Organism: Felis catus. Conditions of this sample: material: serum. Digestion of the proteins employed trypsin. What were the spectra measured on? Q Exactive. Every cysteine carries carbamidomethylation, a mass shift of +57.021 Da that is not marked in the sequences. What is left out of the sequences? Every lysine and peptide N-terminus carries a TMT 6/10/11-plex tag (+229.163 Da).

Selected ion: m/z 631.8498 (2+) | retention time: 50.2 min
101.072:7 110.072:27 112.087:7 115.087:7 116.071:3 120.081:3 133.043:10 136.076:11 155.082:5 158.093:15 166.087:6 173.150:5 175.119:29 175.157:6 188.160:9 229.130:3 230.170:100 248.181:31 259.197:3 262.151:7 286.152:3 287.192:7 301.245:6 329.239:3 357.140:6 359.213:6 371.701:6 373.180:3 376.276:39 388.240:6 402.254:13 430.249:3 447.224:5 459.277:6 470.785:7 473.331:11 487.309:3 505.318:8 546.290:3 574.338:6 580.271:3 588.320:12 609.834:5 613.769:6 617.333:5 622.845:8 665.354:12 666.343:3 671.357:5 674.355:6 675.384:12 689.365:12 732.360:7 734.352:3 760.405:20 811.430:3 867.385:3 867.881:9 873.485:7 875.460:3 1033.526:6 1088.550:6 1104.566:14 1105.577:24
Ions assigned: 175.119: y1; 675.384: y7; 875.460: y9; 287.192: b1; 388.240: b2; 459.277: b3; 588.320: b4; 689.365: b5; 760.405: b6; 873.485: b7; 158.093: y1-NH3; 229.130: y2-NH3; 286.152: y3-NH3; 373.180: y4-NH3; 671.357: b5-H2O; 259.197: a1; 622.845: precursor-H2O++; 112.087: imm(R-NH3); 230.170: cleaved tag
Interpretation: GTAETALSGAR
Confidence: 99%
Alternatives: nothing close
Mods: only the fixed ones
Chemical formula: C49[13C]4H92N15[15N]O19
Calculated monoisotopic mass: 1261.6829 Da
Precursor mass error: +1.7 ppm
Matched intensity: 41%
Cleavages seen: 8 of 10
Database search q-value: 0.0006
Protein's organism: Felis catus
Measured neutral mass: 1261.685 Da
Order not fixed by the main ion series: S8-A10